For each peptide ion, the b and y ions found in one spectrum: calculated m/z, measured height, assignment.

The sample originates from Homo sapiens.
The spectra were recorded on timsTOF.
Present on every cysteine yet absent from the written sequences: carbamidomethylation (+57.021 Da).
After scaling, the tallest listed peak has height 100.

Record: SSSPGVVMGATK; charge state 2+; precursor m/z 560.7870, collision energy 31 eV
319.198 100 y3
376.219 52 y4
507.260 34 y5
606.328 72 y6
614.314 44 b7
705.396 28 y7
762.418 72 y8
859.471 61 y9
946.503 44 y10

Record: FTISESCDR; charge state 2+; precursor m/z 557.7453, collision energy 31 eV
249.123 23 b2
449.239 20 b4
450.177 25 y3
537.209 22 y4
666.251 21 y5
753.283 100 y6
866.367 46 y7
967.415 11 y8

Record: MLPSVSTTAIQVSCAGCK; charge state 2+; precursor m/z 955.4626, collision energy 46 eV
364.165 19 y3
429.217 48 b4
528.285 42 b5
595.233 33 y5
615.317 37 b6
682.265 100 y6
781.333 64 y7
888.450 6 b9
909.392 34 y8
1022.476 19 y9
1093.513 35 y10
1194.561 42 y11
1382.640 58 y13
1568.741 7 y15

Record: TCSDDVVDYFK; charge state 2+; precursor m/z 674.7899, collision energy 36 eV
262.086 99 b2
294.181 38 y2
349.118 58 b3
457.245 67 y3
464.145 65 b4
572.271 34 y4
579.172 56 b5
671.340 100 y5
678.240 8 b6
770.408 20 y6
885.435 70 y7
1000.462 30 y8
1087.494 61 y9

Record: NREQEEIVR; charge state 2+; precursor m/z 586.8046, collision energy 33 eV
387.271 39 y3
400.194 31 b3
516.314 100 y4
645.357 47 y5
657.295 51 b5
773.415 23 y6
786.338 30 b6
899.422 28 b7
902.458 26 y7
998.490 13 b8

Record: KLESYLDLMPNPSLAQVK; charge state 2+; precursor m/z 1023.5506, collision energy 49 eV
445.277 88 y4
458.261 100 b4
621.324 68 b5
645.393 79 y6
734.408 67 b6
742.446 74 y7
849.435 63 b7
953.541 80 y9
962.519 85 b8
1084.582 39 y10
1093.560 63 b9

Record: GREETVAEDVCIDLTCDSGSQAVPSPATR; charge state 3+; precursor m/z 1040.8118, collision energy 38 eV
444.257 37 y4
463.756 62 y9²⁺
531.289 28 y5
628.341 100 y6
672.331 11 b6
727.410 19 y7
743.368 19 b7
926.505 17 y9
982.422 19 b17²⁺
987.438 14 b9
1067.499 17 y20²⁺
1086.506 9 b10
1157.591 16 y12
1161.994 27 b21²⁺
1197.513 27 b22²⁺
1225.052 9 y23²⁺
1247.047 20 b23²⁺
1272.618 25 y13
1474.648 22 b13

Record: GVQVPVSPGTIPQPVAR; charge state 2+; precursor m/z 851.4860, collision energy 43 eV
285.156 91 b3
384.224 57 b4
442.277 89 y4
481.277 52 b5
580.345 43 b6
667.377 87 b7
667.389 100 y6
764.430 81 b8
780.473 55 y7
938.542 38 y9
1035.583 49 b11
1035.595 53 y10
1122.627 39 y11
1221.695 37 y12
1260.695 35 b13
1318.748 82 y13